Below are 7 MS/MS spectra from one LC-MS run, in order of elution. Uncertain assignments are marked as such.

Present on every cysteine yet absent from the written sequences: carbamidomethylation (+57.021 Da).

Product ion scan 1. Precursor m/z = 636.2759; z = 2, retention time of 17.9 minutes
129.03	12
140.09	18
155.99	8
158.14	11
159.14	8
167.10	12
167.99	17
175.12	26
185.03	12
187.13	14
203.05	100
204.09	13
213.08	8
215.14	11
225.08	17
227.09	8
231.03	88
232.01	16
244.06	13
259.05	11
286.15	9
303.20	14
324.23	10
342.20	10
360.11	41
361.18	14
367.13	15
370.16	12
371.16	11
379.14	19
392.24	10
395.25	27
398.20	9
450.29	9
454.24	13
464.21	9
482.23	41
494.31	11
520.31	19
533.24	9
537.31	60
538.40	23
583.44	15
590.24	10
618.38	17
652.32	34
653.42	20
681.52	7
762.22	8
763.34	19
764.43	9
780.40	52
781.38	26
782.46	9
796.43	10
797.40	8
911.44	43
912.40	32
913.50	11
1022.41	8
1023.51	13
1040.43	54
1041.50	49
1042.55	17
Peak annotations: 175.12 = y1, 303.20 = y2, 450.29 = y3, 537.31 = y4, 652.32 = y5, 780.40 = y6, 911.44 = y7, 1040.43 = y8, 231.03 = b2, 360.11 = b3, 158.14 = y1-NH3, 286.15 = y2-NH3, 520.31 = y4-NH3, 762.22 = y6-H2O, 763.34 = y6-NH3, 1022.41 = y8-H2O, 213.08 = b2-H2O, 342.20 = b3-H2O, 203.05 = a2, 361.18 = b3 isotope, 538.40 = y4 isotope, 764.43 = y6-NH3 isotope, 781.38 = y6 isotope, 912.40 = y7 isotope
Assignment: TEEMQDSFQR via the M+1 peak
Match confidence: 0.99

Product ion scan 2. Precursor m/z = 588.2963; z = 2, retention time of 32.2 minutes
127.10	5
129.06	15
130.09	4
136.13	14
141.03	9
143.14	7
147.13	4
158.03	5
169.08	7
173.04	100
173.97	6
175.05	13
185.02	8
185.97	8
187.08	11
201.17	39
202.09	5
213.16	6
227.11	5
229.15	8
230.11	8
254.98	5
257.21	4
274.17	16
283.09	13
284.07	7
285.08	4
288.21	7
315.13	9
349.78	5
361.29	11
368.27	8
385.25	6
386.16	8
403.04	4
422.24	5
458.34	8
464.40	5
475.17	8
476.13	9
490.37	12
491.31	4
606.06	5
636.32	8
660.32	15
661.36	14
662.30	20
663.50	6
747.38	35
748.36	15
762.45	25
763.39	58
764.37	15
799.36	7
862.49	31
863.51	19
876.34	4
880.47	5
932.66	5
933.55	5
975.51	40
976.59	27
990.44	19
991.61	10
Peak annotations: 175.05 = y1, 274.17 = y2, 361.29 = y3, 476.13 = y4, 662.30 = y5, 763.39 = y6, 876.34 = y7, 933.55 = y8, 990.44 = y9, 257.21 = y2-NH3, 169.08 = b2-NH3, 283.09 = b4-NH3, 385.25 = a5, 663.50 = y5 isotope, 764.37 = y6 isotope, 991.61 = y9 isotope
Assignment: ANGGITWN(+0.98)SVR
Match confidence: 0.45
Alternatives: AN(+0.98)GGITWNSVR 0.40
Positional isomers that this scan does not fully resolve.

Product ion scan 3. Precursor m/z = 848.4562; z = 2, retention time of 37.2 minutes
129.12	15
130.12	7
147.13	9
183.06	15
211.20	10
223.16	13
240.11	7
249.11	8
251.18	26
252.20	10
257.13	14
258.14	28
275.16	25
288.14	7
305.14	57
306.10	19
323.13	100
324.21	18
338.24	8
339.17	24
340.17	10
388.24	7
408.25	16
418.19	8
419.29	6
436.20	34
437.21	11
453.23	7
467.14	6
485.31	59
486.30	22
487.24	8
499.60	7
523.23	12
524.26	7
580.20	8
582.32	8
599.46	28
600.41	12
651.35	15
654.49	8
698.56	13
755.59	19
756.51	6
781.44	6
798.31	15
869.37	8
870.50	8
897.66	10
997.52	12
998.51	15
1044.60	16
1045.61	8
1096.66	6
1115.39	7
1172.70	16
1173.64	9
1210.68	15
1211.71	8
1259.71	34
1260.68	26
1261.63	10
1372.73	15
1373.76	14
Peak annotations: 147.13 = y1, 275.16 = y2, 388.24 = y3, 485.31 = y4, 599.46 = y5, 698.56 = y6, 897.66 = y8, 1044.60 = y9, 1172.70 = y11, 1259.71 = y12, 1372.73 = y13, 755.59 = y14++, 323.13 = b3, 436.20 = b4, 523.23 = b5, 580.20 = b6, 651.35 = b7, 798.31 = b8, 869.37 = b9, 997.52 = b10, 1096.66 = b11, 1210.68 = b12, 654.49 = b13++, 129.12 = y1-H2O, 257.13 = y2-H2O, 258.14 = y2-NH3, 582.32 = y5-NH3, 305.14 = b3-H2O, 418.19 = b4-H2O, 781.44 = b8-NH3, 408.25 = a4, 437.21 = b4 isotope, 486.30 = y4 isotope, 600.41 = y5 isotope, 1045.61 = y9 isotope, 1173.64 = y11 isotope, 1211.71 = b12 isotope, 1260.68 = y12 isotope, 1373.76 = y13 isotope
Assignment: GQHLSGAFAQVNPLQK via the M+1 peak
Match confidence: 0.99

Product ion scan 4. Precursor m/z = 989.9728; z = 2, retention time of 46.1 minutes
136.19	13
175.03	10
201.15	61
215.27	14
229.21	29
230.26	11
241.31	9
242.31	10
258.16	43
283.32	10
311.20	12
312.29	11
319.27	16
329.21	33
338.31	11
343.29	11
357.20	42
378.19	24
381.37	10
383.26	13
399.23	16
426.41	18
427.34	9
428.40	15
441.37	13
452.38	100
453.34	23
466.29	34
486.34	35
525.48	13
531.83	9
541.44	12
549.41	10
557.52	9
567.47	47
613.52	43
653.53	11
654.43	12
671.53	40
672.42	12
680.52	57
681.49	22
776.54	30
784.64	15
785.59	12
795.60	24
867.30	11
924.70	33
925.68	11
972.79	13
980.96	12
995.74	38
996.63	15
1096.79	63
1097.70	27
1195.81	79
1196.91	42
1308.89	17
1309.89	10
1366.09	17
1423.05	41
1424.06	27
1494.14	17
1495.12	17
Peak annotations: 338.31 = y2, 452.38 = y3, 567.47 = y4, 680.52 = y5, 795.60 = y6, 924.70 = y7, 995.74 = y8, 1096.79 = y9, 1195.81 = y10, 1308.89 = y11, 1366.09 = y12, 1423.05 = y13, 1494.14 = y14, 229.21 = b2, 357.20 = b3, 486.34 = b4, 557.52 = b5, 671.53 = b7, 784.64 = b8, 867.30 = y16-H2O++, 653.53 = b7-H2O, 654.43 = b7-NH3, 201.15 = a2, 329.21 = a3, 136.19 = imm(Y), 453.34 = y3 isotope, 672.42 = b7 isotope, 681.49 = y5 isotope, 925.68 = y7 isotope, 996.63 = y8 isotope, 1097.70 = y9 isotope, 1196.91 = y10 isotope, 1309.89 = y11 isotope, 1424.06 = y13 isotope, 1495.12 = y14 isotope
Assignment: DIQEAGGIVTAEDLN(+0.98)NYR
Match confidence: 0.80
Alternatives: DIQEAGGIVTAEDLNN(+0.98)YR 0.20
Positional isomers that this scan does not fully resolve.

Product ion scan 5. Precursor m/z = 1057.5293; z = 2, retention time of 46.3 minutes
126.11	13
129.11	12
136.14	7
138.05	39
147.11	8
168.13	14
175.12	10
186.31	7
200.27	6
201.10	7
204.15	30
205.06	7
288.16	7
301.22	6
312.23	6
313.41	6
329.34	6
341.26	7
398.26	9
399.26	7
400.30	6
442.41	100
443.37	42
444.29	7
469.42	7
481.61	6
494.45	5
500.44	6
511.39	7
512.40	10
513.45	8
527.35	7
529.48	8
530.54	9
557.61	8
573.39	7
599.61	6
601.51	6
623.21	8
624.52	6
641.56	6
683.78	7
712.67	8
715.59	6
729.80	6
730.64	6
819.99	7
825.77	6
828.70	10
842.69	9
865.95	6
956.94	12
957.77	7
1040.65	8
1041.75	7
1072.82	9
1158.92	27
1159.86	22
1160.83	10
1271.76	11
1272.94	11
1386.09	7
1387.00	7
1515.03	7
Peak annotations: 175.12 = y1, 442.41 = y4, 557.61 = y5, 956.94 = y9, 1158.92 = y11, 1271.76 = y12, 529.48 = b5, 729.80 = b7, 842.69 = b8, 511.39 = b5-H2O, 512.40 = b5-NH3, 712.67 = b7-NH3, 825.77 = b8-NH3, 957.77 = y9 isotope, 1159.86 = y11 isotope, 1272.94 = y12 isotope
Assignment: IAQSEAELISDEAQADPGLR via the M+1 peak
Match confidence: 0.99

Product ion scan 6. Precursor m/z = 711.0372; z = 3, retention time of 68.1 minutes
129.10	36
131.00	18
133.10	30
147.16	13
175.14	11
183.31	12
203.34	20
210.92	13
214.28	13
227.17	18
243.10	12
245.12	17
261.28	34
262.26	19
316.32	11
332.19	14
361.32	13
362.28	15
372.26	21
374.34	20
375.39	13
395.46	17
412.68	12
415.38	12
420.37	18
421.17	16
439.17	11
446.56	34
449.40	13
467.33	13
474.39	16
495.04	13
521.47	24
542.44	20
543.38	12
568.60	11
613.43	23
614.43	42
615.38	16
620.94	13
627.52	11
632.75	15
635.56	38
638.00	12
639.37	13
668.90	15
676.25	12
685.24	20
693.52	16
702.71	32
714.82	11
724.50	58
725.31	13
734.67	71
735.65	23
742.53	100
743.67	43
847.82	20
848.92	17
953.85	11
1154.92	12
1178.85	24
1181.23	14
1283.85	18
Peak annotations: 147.16 = y1, 261.28 = y2, 374.34 = y3, 521.47 = y4, 635.56 = y5, 734.67 = y6, 847.82 = y7, 1178.85 = y10, 467.33 = b4, 614.43 = b5, 742.53 = b6, 420.37 = b7++, 1154.92 = b10, 1283.85 = b11, 129.10 = y1-H2O, 449.40 = b4-H2O, 724.50 = b6-H2O, 615.38 = b5 isotope, 725.31 = b6-H2O isotope, 735.65 = y6 isotope, 743.67 = b6 isotope
Assignment: ESLHFQPLSDELVNFINK via the M+1 peak
Match confidence: 0.99

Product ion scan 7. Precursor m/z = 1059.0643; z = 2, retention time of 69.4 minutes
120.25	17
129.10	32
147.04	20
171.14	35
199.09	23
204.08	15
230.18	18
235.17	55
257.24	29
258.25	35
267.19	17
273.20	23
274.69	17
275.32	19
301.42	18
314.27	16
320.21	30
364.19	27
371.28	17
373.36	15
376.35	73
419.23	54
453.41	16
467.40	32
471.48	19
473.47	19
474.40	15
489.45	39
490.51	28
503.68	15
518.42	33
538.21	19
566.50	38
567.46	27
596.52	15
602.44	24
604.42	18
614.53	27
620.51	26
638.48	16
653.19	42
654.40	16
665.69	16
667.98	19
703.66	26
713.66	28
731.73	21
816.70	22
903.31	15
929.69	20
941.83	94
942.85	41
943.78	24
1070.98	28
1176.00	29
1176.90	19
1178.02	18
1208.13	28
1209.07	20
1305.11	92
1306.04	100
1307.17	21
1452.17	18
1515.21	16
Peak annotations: 275.32 = y2, 376.35 = y3, 489.45 = y4, 602.44 = y5, 731.73 = y6, 941.83 = y8, 1070.98 = y9, 1208.13 = y10, 1305.11 = y11, 653.19 = y11++, 1452.17 = y12, 314.27 = b3, 371.28 = b4, 518.42 = b5, 665.69 = b6, 1176.00 = b10, 1515.21 = b13, 471.48 = y4-H2O, 713.66 = y6-H2O, 120.25 = imm(F), 942.85 = y8 isotope, 1176.90 = b10 isotope, 1209.07 = y10 isotope
Assignment: VVDGFFFPHEPIELLTQK via the M+1 peak
Match confidence: 0.99

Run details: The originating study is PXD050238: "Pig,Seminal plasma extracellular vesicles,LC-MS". This one is from Sus scrofa domesticus. Proteomics of seminal plasma extracellular vesicles from boars with extremely high or low sperm motility, to find protein biomarkers related to sperm motility. Twelve boars were studied, six per motility group. Extracellular vesicles isolated from seminal plasma by differential ultracentrifugation and 0.22 µm filtration; lysed in 8 M urea, reduced, alkylated, trypsin-digested by FASP; C18 nano-LC with 12-step separation on Orbitrap Fusion, data-dependent MS/MS. Sample conditions: strain: Yorkshire; material: seminal plasma extracellular vesicles; extract: ultracentrifugation-isolated vesicles, urea lysis, FASP trypsin digest. The enzyme used for digestion was trypsin. Run on Orbitrap Fusion, fragmented with HCD. Fragment masses are of low resolution, good to about 0.5 m/z.